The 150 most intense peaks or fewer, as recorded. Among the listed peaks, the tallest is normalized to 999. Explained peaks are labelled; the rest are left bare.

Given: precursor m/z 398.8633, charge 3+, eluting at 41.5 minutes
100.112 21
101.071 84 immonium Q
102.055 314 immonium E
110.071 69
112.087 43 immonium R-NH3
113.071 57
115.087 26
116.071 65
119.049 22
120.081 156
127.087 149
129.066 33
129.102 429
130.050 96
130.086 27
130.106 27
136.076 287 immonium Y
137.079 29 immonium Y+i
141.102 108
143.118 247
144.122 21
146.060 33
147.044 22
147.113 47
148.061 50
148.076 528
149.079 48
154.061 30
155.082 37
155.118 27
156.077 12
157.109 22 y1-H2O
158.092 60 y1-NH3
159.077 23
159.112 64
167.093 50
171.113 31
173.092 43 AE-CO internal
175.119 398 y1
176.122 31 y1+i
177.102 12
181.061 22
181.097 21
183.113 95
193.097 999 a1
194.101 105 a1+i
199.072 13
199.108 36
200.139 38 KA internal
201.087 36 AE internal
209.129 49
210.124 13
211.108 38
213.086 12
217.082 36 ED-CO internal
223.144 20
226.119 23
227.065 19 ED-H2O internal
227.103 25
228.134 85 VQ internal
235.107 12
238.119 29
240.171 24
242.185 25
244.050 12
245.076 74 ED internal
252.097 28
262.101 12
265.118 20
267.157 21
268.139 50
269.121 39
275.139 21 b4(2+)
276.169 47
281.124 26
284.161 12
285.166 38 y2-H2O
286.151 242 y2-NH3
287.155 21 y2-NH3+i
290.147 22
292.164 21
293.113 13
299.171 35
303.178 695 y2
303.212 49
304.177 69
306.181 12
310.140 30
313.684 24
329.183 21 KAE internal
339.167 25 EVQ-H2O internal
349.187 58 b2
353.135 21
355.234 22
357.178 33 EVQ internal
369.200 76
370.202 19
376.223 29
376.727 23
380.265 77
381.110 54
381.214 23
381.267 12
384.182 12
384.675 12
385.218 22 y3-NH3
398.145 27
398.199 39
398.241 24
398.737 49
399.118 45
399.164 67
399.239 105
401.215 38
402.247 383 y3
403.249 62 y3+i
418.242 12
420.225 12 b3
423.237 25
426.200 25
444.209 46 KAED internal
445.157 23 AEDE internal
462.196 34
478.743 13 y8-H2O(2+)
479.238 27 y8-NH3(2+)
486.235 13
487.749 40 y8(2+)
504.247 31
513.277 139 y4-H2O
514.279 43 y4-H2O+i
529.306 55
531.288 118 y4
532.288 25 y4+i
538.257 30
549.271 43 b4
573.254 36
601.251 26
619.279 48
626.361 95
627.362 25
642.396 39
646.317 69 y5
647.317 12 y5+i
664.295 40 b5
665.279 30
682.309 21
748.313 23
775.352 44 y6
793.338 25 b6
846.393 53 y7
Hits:
  (cam)-YKAEDEVQR	90%
Mods: carbamidomethylation on the N-terminus | Calculated monoisotopic mass: 1193.5677 Da | Error: +0.3 ppm | Share of listed intensity explained: 51% | Bonds covered: 8 of 8 | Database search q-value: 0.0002 | Measured neutral mass: 1193.568 Da | Residues the ladder does not order: none

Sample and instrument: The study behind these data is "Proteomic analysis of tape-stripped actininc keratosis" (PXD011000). The sample was prepared from Homo sapiens. Recorded for this sample: material: skin stratum corneum (tape strip); clinical group: actinic keratosis lesion. Protease used: trypsin. MS/MS on Q Exactive, fragmentation by HCD.